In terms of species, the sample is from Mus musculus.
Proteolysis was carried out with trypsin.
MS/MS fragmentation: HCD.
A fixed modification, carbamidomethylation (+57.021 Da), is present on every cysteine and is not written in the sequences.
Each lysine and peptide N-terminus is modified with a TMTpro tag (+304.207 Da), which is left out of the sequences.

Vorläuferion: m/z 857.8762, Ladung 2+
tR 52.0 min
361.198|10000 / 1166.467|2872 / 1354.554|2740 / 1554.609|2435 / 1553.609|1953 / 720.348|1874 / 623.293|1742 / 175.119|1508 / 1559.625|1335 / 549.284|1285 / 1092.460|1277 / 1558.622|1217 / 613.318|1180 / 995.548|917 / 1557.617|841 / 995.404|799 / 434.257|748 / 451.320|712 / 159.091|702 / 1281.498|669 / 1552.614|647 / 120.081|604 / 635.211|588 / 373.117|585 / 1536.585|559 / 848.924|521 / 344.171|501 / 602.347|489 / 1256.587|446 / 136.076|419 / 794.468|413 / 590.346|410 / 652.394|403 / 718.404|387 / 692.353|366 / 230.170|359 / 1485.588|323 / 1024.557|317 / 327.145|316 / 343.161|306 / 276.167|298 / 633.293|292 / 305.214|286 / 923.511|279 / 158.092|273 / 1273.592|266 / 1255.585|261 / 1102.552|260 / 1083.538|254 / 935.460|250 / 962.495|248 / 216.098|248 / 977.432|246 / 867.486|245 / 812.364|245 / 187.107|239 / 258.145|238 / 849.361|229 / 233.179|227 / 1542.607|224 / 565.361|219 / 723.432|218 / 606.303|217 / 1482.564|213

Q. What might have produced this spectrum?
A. EDGNPCDFDWR
How sure: near certain
Lower-ranked matches: nothing close

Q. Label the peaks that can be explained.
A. 361.198 is y2, 1166.467 is y9, 1354.554 is b9, 720.348 is b4, 623.293 is y4, 175.119 is y1, 549.284 is b2, 1092.460 is b7, 995.404 is y7, 434.257 is b1, 159.091 is immonium W, 1281.498 is y10, 120.081 is immonium F, 635.211 is internal-PCDFD, 373.117 is internal-PCD, 344.171 is y2-NH3, 692.353 is a4, 305.214 is intact tag, 158.092 is y1-NH3, 977.432 is b6, 849.361 is prec-NH3++, 606.303 is b3